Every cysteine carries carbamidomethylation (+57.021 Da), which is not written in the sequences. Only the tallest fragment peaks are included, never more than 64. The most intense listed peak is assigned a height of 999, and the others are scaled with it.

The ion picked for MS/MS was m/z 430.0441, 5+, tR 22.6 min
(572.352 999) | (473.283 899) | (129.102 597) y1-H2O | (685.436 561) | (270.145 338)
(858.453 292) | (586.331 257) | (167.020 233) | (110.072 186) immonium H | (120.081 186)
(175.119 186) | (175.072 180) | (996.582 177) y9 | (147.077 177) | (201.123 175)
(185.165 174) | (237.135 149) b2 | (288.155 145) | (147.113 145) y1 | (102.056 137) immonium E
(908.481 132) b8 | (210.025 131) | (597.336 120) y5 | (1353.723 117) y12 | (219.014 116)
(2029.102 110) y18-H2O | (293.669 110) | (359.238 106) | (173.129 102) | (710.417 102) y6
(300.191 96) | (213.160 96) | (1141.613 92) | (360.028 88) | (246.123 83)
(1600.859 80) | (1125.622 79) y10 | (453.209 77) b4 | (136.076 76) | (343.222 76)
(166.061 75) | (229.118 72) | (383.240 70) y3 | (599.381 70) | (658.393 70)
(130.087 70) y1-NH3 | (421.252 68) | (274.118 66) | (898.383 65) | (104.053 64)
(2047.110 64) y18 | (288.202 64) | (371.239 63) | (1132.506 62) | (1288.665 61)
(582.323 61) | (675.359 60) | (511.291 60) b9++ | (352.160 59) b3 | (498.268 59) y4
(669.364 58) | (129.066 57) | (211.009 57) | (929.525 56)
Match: VHDTVKIDLETGKIVDHVK
Chance of being right: 99%
Molecular formula: C95H160N26O30
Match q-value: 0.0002
Protein's organism: Acanthamoeba castellanii
Observed mass: 2145.184 Da

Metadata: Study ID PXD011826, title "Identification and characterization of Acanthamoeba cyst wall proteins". The sample was taken from Acanthamoeba castellanii str. Neff. Recorded for this sample: strain: Neff; material: purified mature cyst walls. Protease: trypsin.